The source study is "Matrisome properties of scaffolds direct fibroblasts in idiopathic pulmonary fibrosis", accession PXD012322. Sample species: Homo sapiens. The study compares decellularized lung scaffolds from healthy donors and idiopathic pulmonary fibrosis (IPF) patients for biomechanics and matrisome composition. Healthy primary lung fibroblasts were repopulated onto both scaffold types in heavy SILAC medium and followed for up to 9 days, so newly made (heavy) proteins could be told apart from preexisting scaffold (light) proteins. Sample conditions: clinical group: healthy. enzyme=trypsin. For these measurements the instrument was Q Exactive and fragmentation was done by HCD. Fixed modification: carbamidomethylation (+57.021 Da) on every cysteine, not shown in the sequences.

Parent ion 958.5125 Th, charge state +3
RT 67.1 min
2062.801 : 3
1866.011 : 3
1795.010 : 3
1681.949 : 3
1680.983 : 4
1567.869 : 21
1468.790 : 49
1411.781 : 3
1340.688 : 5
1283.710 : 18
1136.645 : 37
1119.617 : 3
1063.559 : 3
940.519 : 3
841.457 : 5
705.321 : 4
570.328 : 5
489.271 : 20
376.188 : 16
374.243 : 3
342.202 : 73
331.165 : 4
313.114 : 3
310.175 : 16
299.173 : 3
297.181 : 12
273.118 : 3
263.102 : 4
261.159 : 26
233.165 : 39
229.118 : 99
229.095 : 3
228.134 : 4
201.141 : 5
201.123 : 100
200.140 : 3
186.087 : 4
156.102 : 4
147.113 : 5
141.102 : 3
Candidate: DILFLFDGSANLVGQFPVVRDFLYK (prob. 99%)
Modified residues: none
Formula: C138H205N31O36
Calculated monoisotopic mass: 2872.5164 Da
Precursor mass error: -0.2 ppm
Matched intensity: 91%
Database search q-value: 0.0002
Protein's organism: Homo sapiens
Observed mass: 2872.516 Da
Order not shown by the fragments: D1-I2, L5-S9, N11-L12, P17-V18, R20-D21, F22-L23
Annotated peaks:
2062.801 : 3 "unassigned"
1866.011 : 3 "y16"
1795.010 : 3 "y15"
1681.949 : 3 "unassigned"
1680.983 : 4 "unassigned"
1567.869 : 21 "y13"
1468.790 : 49 "y12"
1411.781 : 3 "y11"
1340.688 : 5 "unassigned"
1283.710 : 18 "y10"
1136.645 : 37 "y9"
1119.617 : 3 "y9-NH3"
1063.559 : 3 "unassigned"
940.519 : 3 "y7"
841.457 : 5 "y6"
705.321 : 4 "unassigned"
570.328 : 5 "y4"
489.271 : 20 "b4"
376.188 : 16 "LFD internal"
374.243 : 3 "ILF internal"
342.202 : 73 "b3"
331.165 : 4 "unassigned"
313.114 : 3 "unassigned"
310.175 : 16 "y2"
299.173 : 3 "ANL internal"
297.181 : 12 "unassigned"
273.118 : 3 "SAN internal"
263.102 : 4 "FD internal"
261.159 : 26 "LF internal"
233.165 : 39 "LF-CO internal"
229.118 : 99 "b2"
229.095 : 3 "unassigned"
228.134 : 4 "NL internal"
201.141 : 5 "unassigned"
201.123 : 100 "a2"
200.140 : 3 "NL-CO internal"
186.087 : 4 "AN internal"
156.102 : 4 "unassigned"
147.113 : 5 "y1"
141.102 : 3 "unassigned"